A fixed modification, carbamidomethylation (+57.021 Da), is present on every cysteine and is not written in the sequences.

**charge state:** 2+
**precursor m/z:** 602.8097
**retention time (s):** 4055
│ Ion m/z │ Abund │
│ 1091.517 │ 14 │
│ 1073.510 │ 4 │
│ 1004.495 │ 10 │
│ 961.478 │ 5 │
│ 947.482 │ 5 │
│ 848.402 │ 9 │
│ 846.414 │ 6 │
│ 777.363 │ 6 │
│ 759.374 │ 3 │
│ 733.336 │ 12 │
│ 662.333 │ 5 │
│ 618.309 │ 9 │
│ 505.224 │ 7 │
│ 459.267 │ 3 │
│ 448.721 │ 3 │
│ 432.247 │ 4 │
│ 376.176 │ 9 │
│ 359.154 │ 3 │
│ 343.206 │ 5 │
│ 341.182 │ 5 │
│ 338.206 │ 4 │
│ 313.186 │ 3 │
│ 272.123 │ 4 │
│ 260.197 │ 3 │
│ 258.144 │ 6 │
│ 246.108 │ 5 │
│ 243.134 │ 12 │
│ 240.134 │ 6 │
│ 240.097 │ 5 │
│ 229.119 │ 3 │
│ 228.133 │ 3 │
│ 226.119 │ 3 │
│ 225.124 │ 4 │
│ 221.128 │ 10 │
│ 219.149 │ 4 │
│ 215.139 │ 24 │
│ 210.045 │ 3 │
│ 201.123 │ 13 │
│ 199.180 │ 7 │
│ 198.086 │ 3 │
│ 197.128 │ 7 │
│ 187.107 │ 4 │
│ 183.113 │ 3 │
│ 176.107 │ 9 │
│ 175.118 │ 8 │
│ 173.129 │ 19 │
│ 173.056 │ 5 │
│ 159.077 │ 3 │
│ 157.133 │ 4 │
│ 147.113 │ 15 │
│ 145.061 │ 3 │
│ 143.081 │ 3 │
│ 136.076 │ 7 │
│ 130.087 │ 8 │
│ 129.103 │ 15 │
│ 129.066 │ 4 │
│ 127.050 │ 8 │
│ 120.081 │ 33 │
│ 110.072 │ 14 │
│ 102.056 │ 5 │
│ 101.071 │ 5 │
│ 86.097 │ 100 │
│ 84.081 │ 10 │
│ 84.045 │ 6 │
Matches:
1. ISGTIDLENDK - 0.99
PTMs: none | Calculated monoisotopic mass: 1203.5983 Da | Intensity explained: 64% | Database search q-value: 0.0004 | From protein: Nicotinic receptor-associated protein 4 (nra-4, H2KYE0) | Position in protein: 627-637 | Neutral mass: 1203.605 Da | Residues whose order the peaks leave open: N9-D10
Peak annotations:
m/z 84.045: immonium E-H2O
m/z 84.081: immonium K-NH3
m/z 86.097: immonium L/I
m/z 102.056: immonium E
m/z 127.050: int(SG-H2O)
m/z 129.103: y1-H2O
m/z 130.087: y1-NH3
m/z 145.061: int(SG)
m/z 147.113: y1
m/z 159.077: int(GT)
m/z 173.129: a2
m/z 183.113: b2-H2O
m/z 197.128: int(TI-H2O)
m/z 201.123: b2
m/z 215.139: int(TI)
m/z 225.124: int(LE-H2O)
m/z 229.119: int(ID)
m/z 240.134: b3-H2O
m/z 243.134: int(LE)
m/z 246.108: int(SGT)
m/z 258.144: b3
m/z 341.182: b4-H2O
m/z 359.154: y3-NH3
m/z 376.176: y3
m/z 505.224: y4
m/z 618.309: y5
m/z 733.336: y6
m/z 846.414: y7
m/z 1004.495: y9
m/z 1073.510: y10-H2O
m/z 1091.517: y10

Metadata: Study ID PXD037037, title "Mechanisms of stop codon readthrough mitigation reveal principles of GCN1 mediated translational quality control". The study's record names Caenorhabditis elegans and Homo sapiens. Enzyme used for proteolysis: trypsin. MS instrument: Q Exactive HF | fragmentation: HCD.